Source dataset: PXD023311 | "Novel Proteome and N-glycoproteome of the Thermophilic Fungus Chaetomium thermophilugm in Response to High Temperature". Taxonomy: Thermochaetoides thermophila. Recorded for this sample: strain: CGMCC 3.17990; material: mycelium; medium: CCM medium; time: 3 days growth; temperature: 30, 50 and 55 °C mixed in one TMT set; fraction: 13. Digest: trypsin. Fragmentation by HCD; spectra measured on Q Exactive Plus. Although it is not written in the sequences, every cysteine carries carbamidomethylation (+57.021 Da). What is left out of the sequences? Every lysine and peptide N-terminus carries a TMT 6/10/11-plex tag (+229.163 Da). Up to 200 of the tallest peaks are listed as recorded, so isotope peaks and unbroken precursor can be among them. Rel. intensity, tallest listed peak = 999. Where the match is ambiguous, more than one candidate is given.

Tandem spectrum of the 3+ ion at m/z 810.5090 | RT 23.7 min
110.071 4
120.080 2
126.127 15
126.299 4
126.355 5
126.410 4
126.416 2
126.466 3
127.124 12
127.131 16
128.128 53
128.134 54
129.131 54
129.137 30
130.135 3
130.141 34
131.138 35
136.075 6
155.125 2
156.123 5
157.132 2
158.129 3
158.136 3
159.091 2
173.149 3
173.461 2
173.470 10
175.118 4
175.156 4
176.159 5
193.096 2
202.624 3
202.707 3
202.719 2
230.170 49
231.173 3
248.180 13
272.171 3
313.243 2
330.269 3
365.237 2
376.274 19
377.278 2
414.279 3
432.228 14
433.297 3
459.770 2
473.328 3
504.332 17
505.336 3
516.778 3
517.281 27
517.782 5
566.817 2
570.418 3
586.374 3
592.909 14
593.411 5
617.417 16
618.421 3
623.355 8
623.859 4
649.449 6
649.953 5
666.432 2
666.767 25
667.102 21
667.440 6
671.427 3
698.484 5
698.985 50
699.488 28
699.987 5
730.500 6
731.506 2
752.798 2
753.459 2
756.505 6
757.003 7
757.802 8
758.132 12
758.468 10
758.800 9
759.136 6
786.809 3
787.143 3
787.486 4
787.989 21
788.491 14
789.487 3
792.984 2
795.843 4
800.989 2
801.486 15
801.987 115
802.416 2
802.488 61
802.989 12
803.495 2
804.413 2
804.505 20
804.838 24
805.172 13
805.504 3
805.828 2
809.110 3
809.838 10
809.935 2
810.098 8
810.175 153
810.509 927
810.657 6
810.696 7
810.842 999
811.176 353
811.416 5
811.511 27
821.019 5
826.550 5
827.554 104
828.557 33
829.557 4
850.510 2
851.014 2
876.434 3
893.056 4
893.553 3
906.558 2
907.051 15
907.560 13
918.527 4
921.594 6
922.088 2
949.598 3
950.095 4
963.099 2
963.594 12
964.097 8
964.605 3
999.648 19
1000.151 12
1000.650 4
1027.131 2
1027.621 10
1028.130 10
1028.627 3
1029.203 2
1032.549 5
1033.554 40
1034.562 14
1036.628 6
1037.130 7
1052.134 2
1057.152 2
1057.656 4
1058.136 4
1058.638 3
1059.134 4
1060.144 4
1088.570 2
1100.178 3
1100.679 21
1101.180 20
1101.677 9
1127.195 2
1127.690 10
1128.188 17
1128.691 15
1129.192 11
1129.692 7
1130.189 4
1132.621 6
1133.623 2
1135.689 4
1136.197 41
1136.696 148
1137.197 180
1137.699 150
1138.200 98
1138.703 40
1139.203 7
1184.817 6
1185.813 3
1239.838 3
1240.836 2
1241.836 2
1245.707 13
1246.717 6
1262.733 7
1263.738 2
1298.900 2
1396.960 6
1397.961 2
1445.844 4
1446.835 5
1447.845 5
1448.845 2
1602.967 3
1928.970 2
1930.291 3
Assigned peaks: y1 +K (376.274), y2 +Q (504.332), y3 +L (617.417), y4 +L (730.500), y5 +P (827.554), y5++ (414.279), y6 +K (1184.817), y6++ (592.909), y7++ +L (649.449), y8 +V (1396.960), y8++ (698.985), y9++ +D (756.505), y10++ +E (821.019), y11++ +K (999.648), y11+++ (666.767), y12++ +D (1057.152), b2 +SD (432.228), b4 +KE (918.527), b4++ (459.770), b5 +D (1033.554), b5++ (517.281), b6 +V (1132.621), b6++ (566.817), b7 +L (1245.707), b7++ (623.355), b8 +K (1602.967), b8++ (801.987), b9++ +P (850.510), b10++ +L (907.051), b11++ +L (963.594), b12++ +Q (1027.621), b8-H2O++ (792.984), precursor-H2O+++ (804.505), precursor+++ (810.509), internal VLK (570.418), whole tag (230.170), reporter (126.127), reporter (127.124), reporter (127.131), reporter (128.128), reporter (128.134), reporter (129.131), reporter (129.137), reporter (130.135), reporter (130.141), reporter (131.138), whole tag isotope (231.173), y1 isotope (377.278), y2 isotope (505.336), b5++ isotope (517.782), y6++ isotope (593.411), y3 isotope (618.421), b7++ isotope (623.859), y7++ isotope (649.953), y11+++ isotope (667.102), y11+++ 2nd isotope (667.440), y8++ isotope (699.488), y8++ 2nd isotope (699.987), y4 isotope (731.506), y9++ isotope (757.003), b8++ isotope (802.488), b8++ 2nd isotope (802.989), b8++ 3rd isotope (803.495), precursor-H2O+++ isotope (804.838), precursor-H2O+++ 2nd isotope (805.172), precursor-H2O+++ 3rd isotope (805.504), precursor+++ isotope (810.842), precursor+++ 2nd isotope (811.176), precursor+++ 3rd isotope (811.511), y5 isotope (828.557), y5 2nd isotope (829.557), b9++ isotope (851.014), b10++ isotope (907.560), b11++ isotope (964.097), b11++ 2nd isotope (964.605), y11++ isotope (1000.151), y11++ 2nd isotope (1000.650), b12++ isotope (1028.130), b12++ 2nd isotope (1028.627), b5 isotope (1034.562), y12++ isotope (1057.656), b6 isotope (1133.623), y6 isotope (1185.813), b7 isotope (1246.717), y8 isotope (1397.961)
Shortlist:
1) SDKEDVLKPLLQK, almost certain, 99%
Molecular formula: C99[13C]16H197N21[15N]4O30 | Monoisotopic mass: 2428.5076 Da | Share of listed intensity explained: 73% | Cleavages seen: 12 of 12 | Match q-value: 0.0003 | Precursor neutral mass: 2428.505 Da